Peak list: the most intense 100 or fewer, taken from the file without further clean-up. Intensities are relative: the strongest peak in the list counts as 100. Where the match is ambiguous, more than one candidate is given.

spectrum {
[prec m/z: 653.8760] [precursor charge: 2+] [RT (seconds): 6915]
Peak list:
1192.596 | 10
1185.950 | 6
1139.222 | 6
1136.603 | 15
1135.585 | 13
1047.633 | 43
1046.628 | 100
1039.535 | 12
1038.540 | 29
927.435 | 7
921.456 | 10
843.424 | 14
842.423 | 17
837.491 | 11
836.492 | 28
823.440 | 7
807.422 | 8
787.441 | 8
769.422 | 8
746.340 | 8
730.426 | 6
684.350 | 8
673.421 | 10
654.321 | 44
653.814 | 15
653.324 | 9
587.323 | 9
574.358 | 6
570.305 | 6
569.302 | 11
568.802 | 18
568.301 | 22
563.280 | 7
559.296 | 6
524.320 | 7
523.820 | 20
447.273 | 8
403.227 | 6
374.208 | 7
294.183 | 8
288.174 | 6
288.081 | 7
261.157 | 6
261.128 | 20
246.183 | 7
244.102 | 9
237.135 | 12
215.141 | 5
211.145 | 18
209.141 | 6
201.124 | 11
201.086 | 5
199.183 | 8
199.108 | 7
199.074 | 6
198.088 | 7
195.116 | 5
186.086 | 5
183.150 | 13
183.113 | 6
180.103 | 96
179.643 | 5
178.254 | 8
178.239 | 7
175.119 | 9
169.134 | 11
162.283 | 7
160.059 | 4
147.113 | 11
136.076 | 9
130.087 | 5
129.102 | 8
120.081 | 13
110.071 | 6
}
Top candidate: LM[Oxidation]PLYVNSILK
Assignment confidence: confident
Modifications: oxidation on M2 | Chemical formula: C61H103N13O16S | Matched intensity: 31% | Backbone bonds with an ion: 5 of 10 | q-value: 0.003 | Source protein: Protein transport protein Sec24C (sec-24.1, Q19371) | Location: 932-942 | Species: Caenorhabditis elegans | Neutral mass: 1305.737 Da
Peak assignments:
147.113,y1
574.358,y5
673.421,y6
836.492,y7
1046.628,y9
523.820,y9²⁺
261.128,b2
129.102,y1-H2O
130.087,y1-NH3
294.183,b3-CH4SO
374.208,int(PLY)
587.323,int(PLYVN)
136.076,immonium Y
524.320,y9²⁺+i
837.491,y7+i
1047.633,y9+i

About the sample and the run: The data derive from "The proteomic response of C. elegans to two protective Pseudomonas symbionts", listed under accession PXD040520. This one is from Caenorhabditis elegans. The study asks how two protective Pseudomonas isolates from the natural C. elegans microbiota change the host proteome. Wild-type worms were raised on peptone-free medium plates with lawns of P. lurida MYb11, P. fluorescens MYb115 or the control E. coli OP50, and were harvested as young adults, with four biological replicates per diet. Recorded for this sample: material: whole body; genotype: wild type; treatment: Escherichia coli OP50 (control); time: 12 h post L4 (young adult); medium: peptone-free medium plates. The digestion used trypsin. Instrument and fragmentation method: Orbitrap Fusion Lumos, HCD.